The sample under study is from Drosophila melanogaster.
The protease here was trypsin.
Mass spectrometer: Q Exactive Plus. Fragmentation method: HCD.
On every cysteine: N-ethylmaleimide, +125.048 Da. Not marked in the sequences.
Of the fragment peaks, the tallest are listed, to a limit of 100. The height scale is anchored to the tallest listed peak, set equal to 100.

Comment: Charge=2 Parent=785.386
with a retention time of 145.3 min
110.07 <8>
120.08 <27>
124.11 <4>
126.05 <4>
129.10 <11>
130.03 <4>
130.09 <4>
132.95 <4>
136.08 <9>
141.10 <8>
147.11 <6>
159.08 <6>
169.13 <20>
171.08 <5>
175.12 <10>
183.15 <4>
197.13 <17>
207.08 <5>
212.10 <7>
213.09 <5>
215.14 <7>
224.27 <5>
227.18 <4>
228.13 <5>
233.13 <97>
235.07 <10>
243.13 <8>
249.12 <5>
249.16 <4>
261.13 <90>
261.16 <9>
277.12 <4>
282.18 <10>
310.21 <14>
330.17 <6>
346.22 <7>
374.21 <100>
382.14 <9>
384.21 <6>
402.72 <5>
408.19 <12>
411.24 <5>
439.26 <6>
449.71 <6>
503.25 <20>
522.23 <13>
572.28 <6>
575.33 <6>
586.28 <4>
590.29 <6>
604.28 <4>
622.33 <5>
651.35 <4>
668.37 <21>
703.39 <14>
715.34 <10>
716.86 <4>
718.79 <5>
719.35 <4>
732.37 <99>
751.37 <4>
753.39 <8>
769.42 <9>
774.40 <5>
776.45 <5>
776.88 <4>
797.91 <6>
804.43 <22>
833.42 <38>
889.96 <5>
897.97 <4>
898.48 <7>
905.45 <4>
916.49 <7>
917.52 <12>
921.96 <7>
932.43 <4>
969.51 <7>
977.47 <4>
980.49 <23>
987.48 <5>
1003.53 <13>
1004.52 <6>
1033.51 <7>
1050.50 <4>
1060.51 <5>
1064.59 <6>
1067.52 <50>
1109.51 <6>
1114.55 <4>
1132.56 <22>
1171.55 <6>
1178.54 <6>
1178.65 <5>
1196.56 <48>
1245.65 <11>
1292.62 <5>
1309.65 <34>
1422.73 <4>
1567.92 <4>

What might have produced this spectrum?
M[Oxidation]LLESFTPLNM[Oxidation]NK
Assignment confidence: confident

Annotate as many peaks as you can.
147.11 y1+, 261.16 y2+, 408.19 y3+, 522.23 y4+, 732.37 y6+, 833.42 y7+, 980.49 y8+, 1067.52 y9+, 1196.56 y10+, 1309.65 y11+, 1422.73 y12+, 261.13 b2+, 374.21 b3+, 503.25 b4+, 590.29 b5+, 129.10 y1-H2O+, 130.09 y1-NH3+, 668.37 y6-CH4SO+, 715.34 y6-NH3+, 769.42 y7-CH4SO+, 916.49 y8-CH4SO+, 1050.50 y9-NH3+, 1132.56 y10-CH4SO+, 1245.65 y11-CH4SO+, 1292.62 y11-NH3+, 197.13 b2-CH4SO+, 310.21 b3-CH4SO+, 439.26 b4-CH4SO+, 572.28 b5-H2O+, 719.35 b6-H2O+, 774.40 b7-CH4SO+, 233.13 a2+, 346.22 a3+, 753.39 parent-CH4SO++, 776.88 parent-NH3++, 215.14 int LE-CO, 227.18 int LL, 228.13 int LN, 243.13 int LE, 249.12 int FT, 330.17 int LES, 120.08 F immonium

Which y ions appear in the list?
y1, y2, y3, y4, y6, y7, y8, y9, y10, y11 and y12.

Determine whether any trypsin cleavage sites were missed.
The peptide contains none.